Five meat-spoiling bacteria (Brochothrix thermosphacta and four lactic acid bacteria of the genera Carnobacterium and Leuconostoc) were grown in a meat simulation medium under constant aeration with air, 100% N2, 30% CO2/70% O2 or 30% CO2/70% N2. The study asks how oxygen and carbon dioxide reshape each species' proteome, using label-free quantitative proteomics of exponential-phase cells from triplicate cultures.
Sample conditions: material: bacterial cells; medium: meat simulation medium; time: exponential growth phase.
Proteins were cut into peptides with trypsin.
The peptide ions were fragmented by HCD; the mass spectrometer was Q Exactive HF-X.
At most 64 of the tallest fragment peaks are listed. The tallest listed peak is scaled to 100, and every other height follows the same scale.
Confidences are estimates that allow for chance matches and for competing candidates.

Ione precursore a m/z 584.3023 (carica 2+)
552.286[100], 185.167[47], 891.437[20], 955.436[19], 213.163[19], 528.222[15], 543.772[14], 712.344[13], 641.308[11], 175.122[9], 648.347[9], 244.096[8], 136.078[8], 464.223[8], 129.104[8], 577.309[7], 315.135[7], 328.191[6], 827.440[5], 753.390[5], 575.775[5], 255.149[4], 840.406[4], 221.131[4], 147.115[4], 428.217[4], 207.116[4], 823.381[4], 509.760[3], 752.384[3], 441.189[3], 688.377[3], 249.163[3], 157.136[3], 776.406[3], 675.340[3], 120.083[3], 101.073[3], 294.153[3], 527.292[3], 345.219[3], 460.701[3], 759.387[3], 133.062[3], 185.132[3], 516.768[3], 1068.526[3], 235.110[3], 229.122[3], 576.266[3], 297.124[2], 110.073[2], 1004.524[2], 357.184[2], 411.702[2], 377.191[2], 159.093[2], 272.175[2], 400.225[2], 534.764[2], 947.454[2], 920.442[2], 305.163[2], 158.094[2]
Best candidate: VLDQALSM(ox)M(ox)K [90%]
Modifications: oxidation on M8 and oxidation on M9 | Formula: C48H86N12O17S2 | Share of listed intensity explained: 51% | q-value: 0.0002
Interpreted peaks: 101.073 immonium Q, 129.104 y1-H2O, 147.115 y1, 185.167 a2, 213.163 b2, 294.153 y2, 315.135 internal-DQA, 328.191 b3, 357.184 internal-LDQ, 377.191 y3-CH4SO, 400.225 internal-QALS, 411.702 y7-H2O++, 428.217 internal-LDQA, 441.189 y3, 464.223 y4-CH4SO, 527.292 b5, 528.222 y4, 534.764 y9++, 577.309 y5-CH4SO, 641.308 y5, 648.347 y6-CH4SO, 712.344 y6, 776.406 y7-CH4SO, 823.381 y7-NH3, 840.406 y7, 891.437 y8-CH4SO, 955.436 y8, 1004.524 y9-CH4SO, 1068.526 y9